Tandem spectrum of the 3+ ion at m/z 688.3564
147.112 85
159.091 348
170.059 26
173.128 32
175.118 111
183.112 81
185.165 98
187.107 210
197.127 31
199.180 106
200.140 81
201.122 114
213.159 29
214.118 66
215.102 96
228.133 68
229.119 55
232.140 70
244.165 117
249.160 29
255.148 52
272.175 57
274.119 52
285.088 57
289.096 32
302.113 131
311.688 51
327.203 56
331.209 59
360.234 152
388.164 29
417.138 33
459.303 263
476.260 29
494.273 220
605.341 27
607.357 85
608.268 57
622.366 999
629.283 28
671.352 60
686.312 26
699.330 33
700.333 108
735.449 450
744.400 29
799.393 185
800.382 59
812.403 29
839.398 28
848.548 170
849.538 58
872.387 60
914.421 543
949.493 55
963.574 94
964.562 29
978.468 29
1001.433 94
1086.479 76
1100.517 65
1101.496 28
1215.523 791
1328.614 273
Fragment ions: {"y1+": 147.11, "y3+": 360.23, "y4+": 459.30, "y5+": 622.37, "y5++": 311.69, "y6+": 735.45, "y7+": 848.55, "y8+": 963.57, "b2+": 215.10, "b5+": 629.28, "b6+": 686.31, "b7+": 799.39, "b8+": 914.42, "b9+": 1100.52, "b10+": 1215.52, "b10++": 608.27, "b11+": 1328.61, "y5-NH3+": 605.34, "a2+": 187.11, "VE-CO internal": 201.12, "VE internal": 229.12, "DW-CO internal": 274.12, "DW internal": 302.11, "DWD internal": 417.14, "YVGR internal": 476.26, "imm. W": 159.09}
Peptide: DVEREGLDWDLIYVGRK, 99%
Theoretical neutral mass: 2062.0484 Da; Precursor error: -0.5 ppm; Cleavages seen: 12 of 16; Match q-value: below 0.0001; Protein: Procollagen galactosyltransferase 1 (COLGALT1, Q8NBJ5); Organism: Homo sapiens

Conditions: The sample was obtained from Homo sapiens. Conditions of this sample: material: primary meningeal cells; extract: tryptic digest, total proteome. Protease used: trypsin. Which instrument? Q Exactive HF.